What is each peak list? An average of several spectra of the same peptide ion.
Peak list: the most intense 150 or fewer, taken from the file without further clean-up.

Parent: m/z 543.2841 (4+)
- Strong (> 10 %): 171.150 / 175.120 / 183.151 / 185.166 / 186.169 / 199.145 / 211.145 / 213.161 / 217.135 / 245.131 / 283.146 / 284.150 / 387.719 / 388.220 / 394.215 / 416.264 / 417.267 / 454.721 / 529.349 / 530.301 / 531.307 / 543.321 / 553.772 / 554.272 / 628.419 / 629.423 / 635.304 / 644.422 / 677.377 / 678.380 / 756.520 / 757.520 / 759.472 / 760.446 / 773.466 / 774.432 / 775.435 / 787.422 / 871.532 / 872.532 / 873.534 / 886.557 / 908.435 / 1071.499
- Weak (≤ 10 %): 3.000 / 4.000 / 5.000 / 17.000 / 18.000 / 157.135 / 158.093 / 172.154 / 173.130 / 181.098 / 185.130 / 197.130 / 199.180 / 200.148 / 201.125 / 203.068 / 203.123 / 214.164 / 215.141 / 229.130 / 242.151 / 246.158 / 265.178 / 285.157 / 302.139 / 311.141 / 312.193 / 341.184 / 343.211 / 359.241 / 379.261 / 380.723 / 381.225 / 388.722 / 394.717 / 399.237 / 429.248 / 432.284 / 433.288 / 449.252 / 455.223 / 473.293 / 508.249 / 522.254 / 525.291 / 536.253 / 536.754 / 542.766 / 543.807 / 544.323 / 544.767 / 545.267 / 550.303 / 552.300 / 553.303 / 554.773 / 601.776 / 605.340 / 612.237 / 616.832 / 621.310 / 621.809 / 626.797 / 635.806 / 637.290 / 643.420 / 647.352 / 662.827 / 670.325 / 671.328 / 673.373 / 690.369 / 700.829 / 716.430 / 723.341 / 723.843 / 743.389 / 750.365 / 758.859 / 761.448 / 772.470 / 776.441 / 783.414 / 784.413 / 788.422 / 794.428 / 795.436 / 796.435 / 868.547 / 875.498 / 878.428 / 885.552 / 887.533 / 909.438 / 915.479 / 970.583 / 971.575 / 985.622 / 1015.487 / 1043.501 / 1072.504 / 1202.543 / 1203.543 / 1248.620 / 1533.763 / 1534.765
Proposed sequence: AAPTPAKPMGPNDYMVIGLAR
Estimated probability: 0.99
Next best: none close
PTMs: none | Residues whose order the peaks leave open: A1-T4, P5-K7, P8-D13, Y14-M15
Fragment annotation: 158.093 y1-NH3; 175.120 y1; 229.130 y2-NH3; 242.151 internal-GLA; 246.158 y2; 265.178 y5^2; 341.184 b4; 359.241 y3; 399.237 y4-NH3; 416.264 y4; 417.267 y4 M+1; 525.291 internal-PAKPM; 529.349 y5; 628.419 y6; 629.423 y6 M+1; 915.479 y17^2; 1248.620 b13; 1533.763 y14; 1534.765 y14 M+1

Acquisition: Sample from Escherichia coli. Fragmentation = HCD.